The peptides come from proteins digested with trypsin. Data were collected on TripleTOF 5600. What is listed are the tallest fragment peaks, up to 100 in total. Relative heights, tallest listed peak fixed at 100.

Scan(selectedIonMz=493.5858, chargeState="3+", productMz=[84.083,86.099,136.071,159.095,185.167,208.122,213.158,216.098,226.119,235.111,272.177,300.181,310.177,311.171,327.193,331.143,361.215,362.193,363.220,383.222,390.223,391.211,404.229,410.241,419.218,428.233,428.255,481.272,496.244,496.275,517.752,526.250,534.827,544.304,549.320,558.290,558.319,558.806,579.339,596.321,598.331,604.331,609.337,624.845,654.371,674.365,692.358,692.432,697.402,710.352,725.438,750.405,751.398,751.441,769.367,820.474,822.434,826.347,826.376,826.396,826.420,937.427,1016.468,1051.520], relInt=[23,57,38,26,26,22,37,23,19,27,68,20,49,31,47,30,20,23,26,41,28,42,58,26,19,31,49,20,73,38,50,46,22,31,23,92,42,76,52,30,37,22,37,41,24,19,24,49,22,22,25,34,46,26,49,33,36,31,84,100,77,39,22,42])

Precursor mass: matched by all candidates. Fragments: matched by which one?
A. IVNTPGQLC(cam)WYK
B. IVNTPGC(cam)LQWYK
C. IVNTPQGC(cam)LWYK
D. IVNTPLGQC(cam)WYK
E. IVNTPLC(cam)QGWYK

Chosen: C (IVNTPQGC(cam)LWYK).

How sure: 0.99
Marked peaks: 86.099 [imm(L/I)], 185.167 [a2], 213.158 [b2], 310.177 [y2], 331.143 [int GC(cam)L], 410.241 [b4-H2O], 428.255 [b4], 517.752 [y8-NH3²⁺], 526.250 [y8²⁺], 609.337 [y4], 769.367 [y5], 826.396 [y6], 937.427 [y7-NH3], 1051.520 [y8]